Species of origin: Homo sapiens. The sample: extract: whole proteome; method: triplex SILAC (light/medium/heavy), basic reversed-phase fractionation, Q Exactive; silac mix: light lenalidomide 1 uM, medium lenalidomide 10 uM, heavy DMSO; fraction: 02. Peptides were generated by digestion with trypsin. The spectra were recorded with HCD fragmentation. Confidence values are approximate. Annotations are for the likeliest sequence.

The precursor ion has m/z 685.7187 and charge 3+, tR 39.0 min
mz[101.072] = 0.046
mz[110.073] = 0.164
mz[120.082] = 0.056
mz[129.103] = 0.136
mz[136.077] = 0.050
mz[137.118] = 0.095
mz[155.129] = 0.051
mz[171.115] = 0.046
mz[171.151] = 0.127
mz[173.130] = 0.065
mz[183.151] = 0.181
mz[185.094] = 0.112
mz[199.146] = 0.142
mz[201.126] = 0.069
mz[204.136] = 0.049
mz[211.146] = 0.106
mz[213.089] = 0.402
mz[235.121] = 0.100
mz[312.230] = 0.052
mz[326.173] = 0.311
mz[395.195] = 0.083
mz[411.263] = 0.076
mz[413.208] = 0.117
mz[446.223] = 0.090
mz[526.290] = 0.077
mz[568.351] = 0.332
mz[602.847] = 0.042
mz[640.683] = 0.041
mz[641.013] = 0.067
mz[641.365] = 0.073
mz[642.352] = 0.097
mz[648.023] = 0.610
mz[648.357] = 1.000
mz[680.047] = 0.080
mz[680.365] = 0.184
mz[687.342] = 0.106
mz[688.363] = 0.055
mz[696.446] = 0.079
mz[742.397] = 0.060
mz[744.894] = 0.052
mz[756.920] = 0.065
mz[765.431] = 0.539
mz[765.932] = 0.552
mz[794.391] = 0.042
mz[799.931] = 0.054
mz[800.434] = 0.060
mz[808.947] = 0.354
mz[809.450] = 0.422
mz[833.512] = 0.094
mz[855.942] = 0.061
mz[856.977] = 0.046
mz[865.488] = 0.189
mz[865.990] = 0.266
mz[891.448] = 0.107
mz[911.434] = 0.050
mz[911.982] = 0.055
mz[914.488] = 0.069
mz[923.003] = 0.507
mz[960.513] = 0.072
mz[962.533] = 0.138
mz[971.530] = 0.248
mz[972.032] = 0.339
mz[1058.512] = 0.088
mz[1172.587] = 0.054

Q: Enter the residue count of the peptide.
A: It has 19 residues.

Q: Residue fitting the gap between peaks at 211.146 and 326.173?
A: The gap equals 115.027 and corresponds to aspartate (D), which has a residue mass of 115.027.

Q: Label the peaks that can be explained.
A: {"110.073": "imm H", "129.103": "y1-H2O", "183.151": "a2", "204.136": "y2", "211.146": "b2", "326.173": "b3", "413.208": "internal PDLS", "526.290": "b5", "568.351": "y6", "602.847": "y11^2", "648.023": "y18^3", "648.357": "y18^3 iso1", "680.047": "p-NH3^3", "696.446": "y7", "756.920": "y14-NH3^2", "765.431": "y14^2", "765.932": "y14^2 iso1", "800.434": "y15-NH3^2", "808.947": "y15^2", "809.450": "y15^2 iso1", "833.512": "y8", "856.977": "y16-NH3^2", "865.488": "y16^2", "865.990": "y16^2 iso1", "914.488": "y17-NH3^2", "923.003": "y17^2", "971.530": "y18^2", "972.032": "y18^2 iso1"}

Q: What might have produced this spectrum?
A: LPDLSPVENKEHKPGPIGK 0.99